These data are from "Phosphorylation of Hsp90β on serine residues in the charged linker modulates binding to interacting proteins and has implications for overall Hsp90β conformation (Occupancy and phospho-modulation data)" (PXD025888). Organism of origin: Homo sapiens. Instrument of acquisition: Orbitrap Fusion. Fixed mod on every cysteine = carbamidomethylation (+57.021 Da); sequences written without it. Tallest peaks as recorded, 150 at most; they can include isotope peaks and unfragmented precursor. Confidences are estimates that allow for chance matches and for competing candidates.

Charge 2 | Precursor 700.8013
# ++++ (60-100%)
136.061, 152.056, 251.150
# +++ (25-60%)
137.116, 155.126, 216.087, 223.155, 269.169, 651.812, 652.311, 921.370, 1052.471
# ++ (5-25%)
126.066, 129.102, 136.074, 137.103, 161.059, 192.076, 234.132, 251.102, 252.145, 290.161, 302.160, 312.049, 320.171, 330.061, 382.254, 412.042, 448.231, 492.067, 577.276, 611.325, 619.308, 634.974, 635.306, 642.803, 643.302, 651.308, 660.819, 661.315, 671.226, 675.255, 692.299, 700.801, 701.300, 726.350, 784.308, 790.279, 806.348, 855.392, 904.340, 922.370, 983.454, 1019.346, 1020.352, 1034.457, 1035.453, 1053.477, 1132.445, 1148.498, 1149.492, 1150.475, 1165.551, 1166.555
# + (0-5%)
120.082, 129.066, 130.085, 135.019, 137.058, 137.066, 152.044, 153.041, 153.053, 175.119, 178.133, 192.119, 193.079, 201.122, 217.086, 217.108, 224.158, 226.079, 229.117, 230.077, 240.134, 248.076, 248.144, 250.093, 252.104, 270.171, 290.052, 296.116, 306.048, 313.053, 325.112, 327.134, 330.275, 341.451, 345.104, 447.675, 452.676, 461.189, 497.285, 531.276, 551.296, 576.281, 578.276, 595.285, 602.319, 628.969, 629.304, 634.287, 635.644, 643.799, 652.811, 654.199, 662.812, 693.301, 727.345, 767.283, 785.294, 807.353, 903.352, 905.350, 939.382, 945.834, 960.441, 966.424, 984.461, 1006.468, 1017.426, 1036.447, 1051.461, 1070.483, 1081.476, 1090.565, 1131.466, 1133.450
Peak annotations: 251.150: b2; 137.116: y1-H2O; 223.155: a2; 269.169: y2; 651.812: precursor-H3PO4++; 652.311: precursor-H3PO4++ M+1; 1052.471: y9-H3PO4; 921.370: b8-H3PO4; 155.126: y1; 1019.346: b8; 1053.477: y9-H3PO4 M+1; 382.254: y3; 1034.457: b9-H3PO4; 922.370: b8-H3PO4 M+1; 1149.492: b10-H3PO4 M+1; 1035.453: b9-H3PO4 M+1; 252.145: y2-NH3; 320.171: b3-H3PO4; 692.299: precursor-NH3++; 1020.352: b8 M+1; 701.300: precursor++ M+1; 1148.498: b10-H3PO4; 611.325: y5; 1165.551: y10-H3PO4; 700.801: precursor++; 1150.475: y9; 726.350: y6; 904.340: b7; 1166.555: y10-H3PO4 M+1; 448.231: b4-H3PO4; 790.279: b6; 1132.445: b9; 983.454: y8; 855.392: y7; 806.348: b7-H3PO4; 675.255: b5; 577.276: b5-H3PO4; 461.189: b8-H3PO4++; 652.811: precursor-H3PO4++ M+2; 230.077: int. DN; 966.424: y8-NH3; 1036.447: b9-H3PO4 M+2; 1133.450: b9 M+1; 497.285: y4; 224.158: a2 M+1; 452.676: b7++; 345.104: int. DND; 807.353: b7-H3PO4 M+1; 578.276: b5-H3PO4 M+1; 270.171: y2 M+1; 727.345: y6 M+1; 905.350: b7 M+1; 984.461: y8 M+1; 201.122: int. DL-CO; 229.117: int. DL
Potential peptides:
* HLS(+79.97)QEDNDLNK(+8.01)	99%
Chemical formula: C47[13C]6H86N15[15N]2O25P
Monoisotopic mass: 1399.5860 Da
Bond coverage: 9 of 10
Neutral mass: 1399.588 Da